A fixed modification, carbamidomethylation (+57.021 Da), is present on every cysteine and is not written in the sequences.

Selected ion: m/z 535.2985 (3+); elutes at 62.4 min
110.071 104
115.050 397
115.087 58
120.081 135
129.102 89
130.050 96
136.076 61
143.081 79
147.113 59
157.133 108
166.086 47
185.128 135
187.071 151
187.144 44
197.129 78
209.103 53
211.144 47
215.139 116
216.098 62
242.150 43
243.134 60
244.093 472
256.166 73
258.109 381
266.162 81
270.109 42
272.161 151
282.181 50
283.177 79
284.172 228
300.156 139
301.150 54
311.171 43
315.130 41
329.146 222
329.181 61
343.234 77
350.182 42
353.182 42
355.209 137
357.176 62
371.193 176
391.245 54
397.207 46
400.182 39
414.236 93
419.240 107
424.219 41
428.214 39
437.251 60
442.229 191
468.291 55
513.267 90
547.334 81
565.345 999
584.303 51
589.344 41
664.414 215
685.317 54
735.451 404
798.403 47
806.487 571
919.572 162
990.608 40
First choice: GGELAADALAAVPLAHK 99%
Modifications: none; Calculated monoisotopic mass: 1602.8730 Da; Share of listed intensity explained: 80%; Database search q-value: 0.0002; Precursor neutral mass: 1602.874 Da; Residues the ladder does not order: A6-D7
What each peak is: 147.113 (y1), 284.172 (y2), 355.209 (y3), 468.291 (y4), 565.345 (y5), 283.177 (y5++), 664.414 (y6), 735.451 (y7), 806.487 (y8), 919.572 (y9), 990.608 (y10), 115.050 (b2), 244.093 (b3), 357.176 (b4), 428.214 (b5), 685.317 (b8), 798.403 (b9), 129.102 (y1-H2O), 266.162 (y2-H2O), 216.098 (a3), 329.181 (a4), 115.087 (internal AA-CO), 143.081 (internal AA), 157.133 (internal LA-CO), 185.128 (internal LA), 187.071 (internal GE), 197.129 (internal VP), 209.103 (internal AH), 211.144 (internal PL), 215.139 (internal EL-CO), 242.150 (internal AAV), 243.134 (internal EL), 256.166 (internal LAA), 258.109 (internal AAD), 282.181 (internal PLA), 300.156 (internal GEL), 329.146 (internal AADA), 371.193 (internal GELA), 419.240 (internal PLAH), 110.071 (imm(H))

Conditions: Digest: trypsin. The spectra come from Orbitrap Exploris 480, and fragmentation was by HCD.